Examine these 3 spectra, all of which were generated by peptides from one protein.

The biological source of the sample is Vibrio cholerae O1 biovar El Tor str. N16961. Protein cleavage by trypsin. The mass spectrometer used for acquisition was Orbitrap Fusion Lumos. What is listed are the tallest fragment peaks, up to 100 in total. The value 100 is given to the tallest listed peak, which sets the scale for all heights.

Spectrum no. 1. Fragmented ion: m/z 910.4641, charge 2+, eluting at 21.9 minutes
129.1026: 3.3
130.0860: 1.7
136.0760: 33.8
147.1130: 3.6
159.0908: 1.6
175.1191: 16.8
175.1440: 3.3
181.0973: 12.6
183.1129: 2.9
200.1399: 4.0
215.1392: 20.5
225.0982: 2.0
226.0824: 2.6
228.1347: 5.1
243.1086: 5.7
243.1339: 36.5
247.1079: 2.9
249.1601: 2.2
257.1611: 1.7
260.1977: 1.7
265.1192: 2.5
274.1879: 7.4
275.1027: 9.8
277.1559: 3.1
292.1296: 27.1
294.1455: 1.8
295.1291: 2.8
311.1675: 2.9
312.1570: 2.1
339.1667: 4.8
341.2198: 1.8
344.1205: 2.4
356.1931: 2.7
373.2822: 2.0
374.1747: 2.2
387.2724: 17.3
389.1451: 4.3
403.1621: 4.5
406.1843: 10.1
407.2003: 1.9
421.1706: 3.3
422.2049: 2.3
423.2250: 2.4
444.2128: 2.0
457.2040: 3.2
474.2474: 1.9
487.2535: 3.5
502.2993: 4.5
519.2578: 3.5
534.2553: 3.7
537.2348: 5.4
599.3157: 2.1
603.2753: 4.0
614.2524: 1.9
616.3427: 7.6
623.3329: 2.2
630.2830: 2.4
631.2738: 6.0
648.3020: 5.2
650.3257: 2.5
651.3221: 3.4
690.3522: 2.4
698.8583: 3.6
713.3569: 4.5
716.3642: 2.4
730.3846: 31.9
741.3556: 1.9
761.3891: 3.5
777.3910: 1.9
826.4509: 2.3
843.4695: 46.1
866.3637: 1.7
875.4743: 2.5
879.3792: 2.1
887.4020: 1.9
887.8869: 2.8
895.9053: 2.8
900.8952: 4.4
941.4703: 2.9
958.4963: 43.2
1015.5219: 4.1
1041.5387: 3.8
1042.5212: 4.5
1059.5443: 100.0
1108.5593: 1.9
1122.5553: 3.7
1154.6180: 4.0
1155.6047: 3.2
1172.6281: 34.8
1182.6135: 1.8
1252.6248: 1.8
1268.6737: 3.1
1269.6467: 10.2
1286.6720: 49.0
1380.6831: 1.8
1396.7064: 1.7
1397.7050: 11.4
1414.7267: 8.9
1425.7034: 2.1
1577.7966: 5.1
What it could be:
1) LEYQNLTDINNDIVR [99%]
Explained peaks:
136.08	Y immonium
175.12	y1
200.14	internal-NL-CO
215.14	a2
228.13	internal-NL
243.11	internal-QN
243.13	b2
257.16	y2-NH3
274.19	y2
292.13	internal-YQ
344.12	internal-NND
356.19	internal-QNL
387.27	y3
403.16	internal-EYQ-H2O
421.17	internal-EYQ
444.21	internal-NLTD
457.20	internal-DINN
502.30	y4
519.26	internal-YQNL
534.26	b4
599.32	y5-NH3
616.34	y5
630.28	b5-H2O
631.27	b5-NH3
648.30	b5
698.86	y12-H2O++
713.36	y6-NH3
730.38	y6
761.39	b6
826.45	y7-NH3
843.47	y7
941.47	y8-NH3
958.50	y8
1041.54	y9-H2O
1042.52	y9-NH3
1059.54	y9
1154.62	y10-H2O
1155.60	y10-NH3
1172.63	y10
1269.65	y11-NH3
1286.67	y11
1397.71	y12-NH3
1414.73	y12
1577.80	y13

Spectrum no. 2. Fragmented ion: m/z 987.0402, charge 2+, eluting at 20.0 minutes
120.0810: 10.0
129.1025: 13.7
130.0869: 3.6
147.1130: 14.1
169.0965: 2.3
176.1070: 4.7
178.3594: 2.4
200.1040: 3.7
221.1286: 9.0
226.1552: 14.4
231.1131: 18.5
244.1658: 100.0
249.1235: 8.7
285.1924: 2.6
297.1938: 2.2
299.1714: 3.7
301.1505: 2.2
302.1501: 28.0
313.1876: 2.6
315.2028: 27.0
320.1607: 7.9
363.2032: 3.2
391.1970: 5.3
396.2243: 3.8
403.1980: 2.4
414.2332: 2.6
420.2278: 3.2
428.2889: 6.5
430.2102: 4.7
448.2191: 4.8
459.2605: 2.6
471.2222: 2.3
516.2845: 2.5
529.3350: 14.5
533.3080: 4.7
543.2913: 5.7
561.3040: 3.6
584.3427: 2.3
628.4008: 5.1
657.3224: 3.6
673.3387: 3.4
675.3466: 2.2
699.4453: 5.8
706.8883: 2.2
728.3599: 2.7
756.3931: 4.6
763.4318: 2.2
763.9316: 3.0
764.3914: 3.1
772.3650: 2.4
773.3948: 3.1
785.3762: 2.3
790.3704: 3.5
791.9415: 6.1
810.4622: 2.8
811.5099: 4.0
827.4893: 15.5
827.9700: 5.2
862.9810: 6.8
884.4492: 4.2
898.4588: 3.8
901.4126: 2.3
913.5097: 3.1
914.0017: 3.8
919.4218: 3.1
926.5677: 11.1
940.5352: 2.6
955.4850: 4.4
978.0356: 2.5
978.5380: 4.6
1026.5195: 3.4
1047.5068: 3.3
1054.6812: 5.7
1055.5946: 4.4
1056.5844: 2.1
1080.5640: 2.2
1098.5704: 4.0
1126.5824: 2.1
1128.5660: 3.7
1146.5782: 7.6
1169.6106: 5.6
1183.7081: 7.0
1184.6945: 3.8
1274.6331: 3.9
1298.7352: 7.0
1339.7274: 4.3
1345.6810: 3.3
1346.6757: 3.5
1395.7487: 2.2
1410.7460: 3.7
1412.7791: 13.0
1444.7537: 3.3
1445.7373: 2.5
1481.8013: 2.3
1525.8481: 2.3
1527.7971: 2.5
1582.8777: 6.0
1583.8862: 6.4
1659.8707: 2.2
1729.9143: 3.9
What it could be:
1) FTAAGLNDEKVQAVTLAPK [99%]
Explained peaks:
120.08	F immonium
129.10	y1-H2O
130.09	y1-NH3
147.11	y1
169.10	internal-AP
200.10	internal-QA
221.13	a2
226.16	y2-H2O
231.11	b2-H2O
244.17	y2
249.12	b2
297.19	y3-H2O
299.17	internal-VQA
301.15	internal-TAAG
302.15	b3-H2O
313.19	internal-AAGL
315.20	y3
320.16	b3
363.20	a4
391.20	b4
420.23	a5
428.29	y4
430.21	b5-H2O
448.22	b5
529.34	y5
533.31	a6
543.29	b6-H2O
561.30	b6
628.40	y6
673.34	b13++
675.35	b7
699.45	y7
706.89	y13++
763.43	y14++
763.93	y14++ isotope
764.39	b15-H2O++
772.37	b8-H2O
773.39	b15++
790.37	b8
791.94	y15++
810.46	y8-NH3
827.49	y8
862.98	y17++
901.41	b9-H2O
913.51	y18++
914.00	b18++
919.42	b9
926.57	y9
978.04	p-H2O++
978.54	p-NH3++
1047.51	b10
1128.57	b11-H2O
1146.58	b11
1183.71	y11
1274.63	b12
1298.74	y12
1345.68	b13
1346.68	b13 isotope
1395.75	y13-NH3
1412.78	y13
1444.75	b14
1525.85	y14
1527.80	b15-H2O
1582.88	y15
1583.89	y15 isotope
1729.91	b17

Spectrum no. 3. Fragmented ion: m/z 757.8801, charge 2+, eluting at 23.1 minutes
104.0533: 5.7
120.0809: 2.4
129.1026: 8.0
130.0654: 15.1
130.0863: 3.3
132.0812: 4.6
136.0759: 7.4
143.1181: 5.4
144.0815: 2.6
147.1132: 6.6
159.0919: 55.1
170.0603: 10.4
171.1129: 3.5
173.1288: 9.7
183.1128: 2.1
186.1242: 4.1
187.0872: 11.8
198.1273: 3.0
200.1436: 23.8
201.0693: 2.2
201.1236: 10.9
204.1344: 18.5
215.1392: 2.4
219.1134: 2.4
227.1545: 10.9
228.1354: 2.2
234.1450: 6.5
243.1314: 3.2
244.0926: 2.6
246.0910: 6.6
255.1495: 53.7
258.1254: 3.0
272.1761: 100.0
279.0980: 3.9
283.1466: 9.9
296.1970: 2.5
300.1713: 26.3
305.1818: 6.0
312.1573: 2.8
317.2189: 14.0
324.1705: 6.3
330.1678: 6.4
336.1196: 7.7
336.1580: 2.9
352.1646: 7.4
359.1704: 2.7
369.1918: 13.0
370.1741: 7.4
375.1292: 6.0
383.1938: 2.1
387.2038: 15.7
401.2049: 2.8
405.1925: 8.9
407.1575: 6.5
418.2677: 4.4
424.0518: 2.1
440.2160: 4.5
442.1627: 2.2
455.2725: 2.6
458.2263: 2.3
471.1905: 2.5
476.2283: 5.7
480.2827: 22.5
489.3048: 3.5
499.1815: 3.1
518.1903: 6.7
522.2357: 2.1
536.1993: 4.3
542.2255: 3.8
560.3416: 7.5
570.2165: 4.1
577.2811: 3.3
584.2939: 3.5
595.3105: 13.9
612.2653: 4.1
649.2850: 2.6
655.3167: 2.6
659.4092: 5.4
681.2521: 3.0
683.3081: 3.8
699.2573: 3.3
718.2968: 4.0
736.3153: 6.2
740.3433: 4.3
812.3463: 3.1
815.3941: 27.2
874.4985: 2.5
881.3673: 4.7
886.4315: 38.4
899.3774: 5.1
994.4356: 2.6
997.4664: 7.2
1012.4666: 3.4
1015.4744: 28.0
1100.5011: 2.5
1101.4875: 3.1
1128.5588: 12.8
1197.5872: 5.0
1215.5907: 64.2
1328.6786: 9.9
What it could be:
1) WLSLEAGYDYLGK [99%]
Explained peaks:
129.10	y1-H2O
130.09	y1-NH3
136.08	Y immonium
143.12	internal-LG-CO
147.11	y1
159.09	W immonium
171.11	internal-LG
173.13	internal-LS-CO
183.11	internal-LS-H2O
186.12	y2-H2O
201.12	internal-LS
204.13	y2
272.18	a2
279.10	internal-YD
300.17	b2
312.16	internal-SLE-H2O
317.22	y3
330.17	internal-SLE
336.12	internal-GYD
369.19	b3-H2O
387.20	b3
401.20	internal-SLEA
407.16	internal-AGYD
442.16	internal-YDY
480.28	y4
499.18	internal-GYDY
595.31	y5
815.39	y7
886.43	y8
997.47	y9-H2O
1015.47	y9
1128.56	y10
1197.59	y11-H2O
1215.59	y11
1328.68	y12

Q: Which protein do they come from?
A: Outer membrane protein OmpA (VC_2213, H9L4R9).

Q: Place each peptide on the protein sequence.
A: WLSLEAGYDYLGK (62-74), FTAAGLNDEKVQAVTLAPK (75-93), LEYQNLTDINNDIVR (141-155).

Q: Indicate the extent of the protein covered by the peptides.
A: Covered residues: 47/321 (15%).